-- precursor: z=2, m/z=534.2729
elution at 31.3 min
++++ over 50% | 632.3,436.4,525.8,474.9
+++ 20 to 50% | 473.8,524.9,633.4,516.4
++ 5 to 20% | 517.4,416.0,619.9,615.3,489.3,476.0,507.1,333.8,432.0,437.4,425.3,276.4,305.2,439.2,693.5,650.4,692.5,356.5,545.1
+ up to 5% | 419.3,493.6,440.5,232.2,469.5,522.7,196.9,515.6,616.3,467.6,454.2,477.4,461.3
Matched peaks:
232.2 y2 +GR
436.4 y4 +FG
650.4 y6 +VD
632.3 b6
615.3 b6-17
489.3 a5
524.9 precursor-18^2
437.4 y4 iso1
616.3 b6-17 iso1
633.4 b6 iso1
Proposed sequence: RGGFVDFGGR
ID confidence: 90%
Could also be: none found
Formula: C47H70N16O13
Monoisotopic mass: 1066.5308 Da
Observed mass: 1066.531 Da
Order taken from the database: R1-F4, V5-D6, F7-G8, G9-R10

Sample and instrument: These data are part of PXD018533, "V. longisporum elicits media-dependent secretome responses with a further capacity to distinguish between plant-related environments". This sample is of Verticillium longisporum origin. Sample details: strain: Vl43; material: culture supernatant (exoproteome); medium: simulated xylem medium; time: 4 days in test medium after 4 days pre-culture. Digestion of the proteins employed trypsin. How were the spectra acquired? On LTQ Orbitrap Velos, using CID. MS2 resolution: low (0.5 m/z tolerance).